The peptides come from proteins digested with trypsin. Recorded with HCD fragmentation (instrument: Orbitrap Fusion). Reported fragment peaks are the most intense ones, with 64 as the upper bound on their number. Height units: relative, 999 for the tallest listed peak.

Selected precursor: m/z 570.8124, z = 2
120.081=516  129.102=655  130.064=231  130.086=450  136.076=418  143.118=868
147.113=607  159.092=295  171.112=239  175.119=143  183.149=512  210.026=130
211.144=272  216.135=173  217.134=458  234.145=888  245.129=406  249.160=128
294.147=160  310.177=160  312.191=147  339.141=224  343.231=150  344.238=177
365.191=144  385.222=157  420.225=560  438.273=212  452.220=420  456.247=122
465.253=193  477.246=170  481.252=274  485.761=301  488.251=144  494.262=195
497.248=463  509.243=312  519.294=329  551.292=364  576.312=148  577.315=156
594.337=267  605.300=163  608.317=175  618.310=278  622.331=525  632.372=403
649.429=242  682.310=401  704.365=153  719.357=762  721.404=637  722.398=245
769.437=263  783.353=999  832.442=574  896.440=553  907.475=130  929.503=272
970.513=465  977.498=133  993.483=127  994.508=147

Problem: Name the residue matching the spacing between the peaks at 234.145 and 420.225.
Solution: They sit 186.080 apart, and that matches tryptophan (W) (residue mass 186.079).

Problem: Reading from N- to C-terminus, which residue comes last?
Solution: Lysine, i.e. K.

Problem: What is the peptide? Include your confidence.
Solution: GLSNHLVWSK (confidence 99%)

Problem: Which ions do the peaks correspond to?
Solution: y1-H2O (129.10) | y1-NH3 (130.09) | a2 (143.12) | y1 (147.11) | W immonium (159.09) | b2 (171.11) | y2-H2O (216.14) | y2 (234.15) | int(SNH) (339.14) | int(NHL) (365.19) | y6^2 (385.22) | y3 (420.23) | y8-NH3^2 (477.25) | a5 (481.25) | y8^2 (485.76) | b5 (509.24) | y4 (519.29) | a6 (594.34) | b6-NH3 (605.30) | b6 (622.33) | y5 (632.37) | b7-NH3 (704.37) | b7 (721.40) | y6 (769.44) | b8 (907.48) | y8 (970.51) | b9 (994.51)